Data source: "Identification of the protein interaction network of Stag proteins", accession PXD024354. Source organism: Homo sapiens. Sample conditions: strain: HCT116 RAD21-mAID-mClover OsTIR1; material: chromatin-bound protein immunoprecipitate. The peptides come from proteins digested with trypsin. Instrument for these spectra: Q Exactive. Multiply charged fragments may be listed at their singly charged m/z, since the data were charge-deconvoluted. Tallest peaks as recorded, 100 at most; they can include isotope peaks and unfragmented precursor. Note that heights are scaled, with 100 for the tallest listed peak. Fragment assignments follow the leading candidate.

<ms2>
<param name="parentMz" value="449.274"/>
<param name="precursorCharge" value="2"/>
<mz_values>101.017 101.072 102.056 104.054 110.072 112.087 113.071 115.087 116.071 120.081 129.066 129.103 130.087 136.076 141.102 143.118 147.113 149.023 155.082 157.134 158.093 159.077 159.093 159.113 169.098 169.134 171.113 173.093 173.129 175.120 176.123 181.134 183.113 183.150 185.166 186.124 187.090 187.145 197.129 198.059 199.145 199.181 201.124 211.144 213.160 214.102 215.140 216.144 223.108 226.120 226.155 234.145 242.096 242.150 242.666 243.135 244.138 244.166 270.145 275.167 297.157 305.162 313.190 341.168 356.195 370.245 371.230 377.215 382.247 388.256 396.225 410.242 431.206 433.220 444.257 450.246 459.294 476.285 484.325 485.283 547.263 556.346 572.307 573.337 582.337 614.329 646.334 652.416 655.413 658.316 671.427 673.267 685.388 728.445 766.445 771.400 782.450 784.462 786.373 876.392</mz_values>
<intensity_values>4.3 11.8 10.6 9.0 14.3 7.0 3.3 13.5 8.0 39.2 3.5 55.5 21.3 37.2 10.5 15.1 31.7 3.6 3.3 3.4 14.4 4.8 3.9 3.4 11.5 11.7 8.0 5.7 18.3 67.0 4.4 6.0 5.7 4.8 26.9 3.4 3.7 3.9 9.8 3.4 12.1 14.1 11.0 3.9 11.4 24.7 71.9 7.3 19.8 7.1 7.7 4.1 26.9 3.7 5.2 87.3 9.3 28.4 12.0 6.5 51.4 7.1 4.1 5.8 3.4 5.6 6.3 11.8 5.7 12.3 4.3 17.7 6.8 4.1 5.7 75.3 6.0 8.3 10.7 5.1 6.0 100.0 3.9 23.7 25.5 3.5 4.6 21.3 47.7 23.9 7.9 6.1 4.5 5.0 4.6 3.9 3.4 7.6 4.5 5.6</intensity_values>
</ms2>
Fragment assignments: 101.072 immonium Q, 102.056 immonium E, 129.103 y1-H2O, 130.087 y1-NH3, 147.113 y1, 215.140 a2, 216.144 a2 13C, 243.135 b2, 244.138 b2 13C, 297.157 int. PAQ, 313.190 int. AQL, 370.245 y3-H2O, 371.230 y3-NH3, 388.256 y3, 396.225 int. VPAQ, 410.242 int. PAQL, 459.294 y4, 556.346 y5, 655.413 y6, 766.445 y7-H2O, 784.462 y7
Best candidate: IEVPAQLK [99%]
Molecular formula: C41H72N10O12
Calculated monoisotopic mass: 896.5331 Da
Explained intensity: 39%
Bonds covered: 6 of 7
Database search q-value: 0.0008
Source protein: Protein ELYS (AHCTF1, Q8WYP5)
Organism: Homo sapiens
Precursor neutral mass: 896.533 Da
Order not shown by the fragments: Q6-L7